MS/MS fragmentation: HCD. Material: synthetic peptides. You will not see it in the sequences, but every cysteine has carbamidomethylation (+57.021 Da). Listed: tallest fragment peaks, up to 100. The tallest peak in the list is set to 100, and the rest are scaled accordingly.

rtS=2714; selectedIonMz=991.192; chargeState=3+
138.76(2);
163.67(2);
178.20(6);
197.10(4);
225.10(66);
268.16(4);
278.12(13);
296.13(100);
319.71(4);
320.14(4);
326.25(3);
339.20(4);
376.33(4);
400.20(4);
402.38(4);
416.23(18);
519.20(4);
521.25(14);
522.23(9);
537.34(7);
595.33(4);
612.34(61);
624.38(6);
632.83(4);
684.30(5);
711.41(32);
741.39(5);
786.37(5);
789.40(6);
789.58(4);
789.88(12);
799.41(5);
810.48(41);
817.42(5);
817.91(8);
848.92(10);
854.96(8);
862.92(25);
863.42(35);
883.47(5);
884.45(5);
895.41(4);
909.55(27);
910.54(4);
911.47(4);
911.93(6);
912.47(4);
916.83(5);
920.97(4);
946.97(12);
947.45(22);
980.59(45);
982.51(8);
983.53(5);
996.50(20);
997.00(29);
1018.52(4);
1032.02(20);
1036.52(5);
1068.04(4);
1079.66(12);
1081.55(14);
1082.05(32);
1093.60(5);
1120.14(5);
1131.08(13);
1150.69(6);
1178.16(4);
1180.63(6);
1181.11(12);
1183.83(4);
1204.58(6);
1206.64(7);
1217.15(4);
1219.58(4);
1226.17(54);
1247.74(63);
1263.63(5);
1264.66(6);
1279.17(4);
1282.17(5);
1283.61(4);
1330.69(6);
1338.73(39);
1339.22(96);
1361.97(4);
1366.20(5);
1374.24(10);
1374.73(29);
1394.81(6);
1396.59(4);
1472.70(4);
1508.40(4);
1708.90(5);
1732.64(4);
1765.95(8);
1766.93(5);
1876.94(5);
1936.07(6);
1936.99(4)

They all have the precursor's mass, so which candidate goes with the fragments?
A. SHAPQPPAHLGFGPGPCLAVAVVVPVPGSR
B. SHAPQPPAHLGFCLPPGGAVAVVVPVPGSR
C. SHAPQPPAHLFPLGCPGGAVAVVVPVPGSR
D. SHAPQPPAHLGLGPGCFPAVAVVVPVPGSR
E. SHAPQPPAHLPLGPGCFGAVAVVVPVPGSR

D

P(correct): 0.99
Identified fragments: 197.10 (a2) | 225.10 (b2) | 278.12 (b3-H2O) | 296.13 (b3) | 339.20 (internal-PAVA) | 416.23 (y4) | 521.25 (b5) | 537.34 (internal-PAVAVV) | 595.33 (y6-NH3) | 612.34 (y6) | 624.38 (y13++) | 711.41 (y7) | 789.40 (b16++) | 810.48 (y8) | 854.96 (y17++) | 862.92 (b17++) | 863.42 (b17++ isotope) | 883.47 (y18++) | 909.55 (y9) | 946.97 (b19++) | 980.59 (y10) | 996.50 (b20++) | 997.00 (b20++ isotope) | 1018.52 (b10-H2O) | 1032.02 (b21++) | 1036.52 (b10) | 1079.66 (y11) | 1081.55 (b22++) | 1082.05 (b22++ isotope) | 1093.60 (y22++) | 1131.08 (b23++) | 1150.69 (y12) | 1180.63 (b24++) | 1206.64 (b12) | 1217.15 (y25-H2O++) | 1226.17 (y25++) | 1247.74 (y13) | 1338.73 (y27++) | 1374.24 (y28++) | 1374.73 (y28++ isotope) | 1394.81 (y14) | 1708.90 (y17) | 1765.95 (y18) | 1936.07 (y20)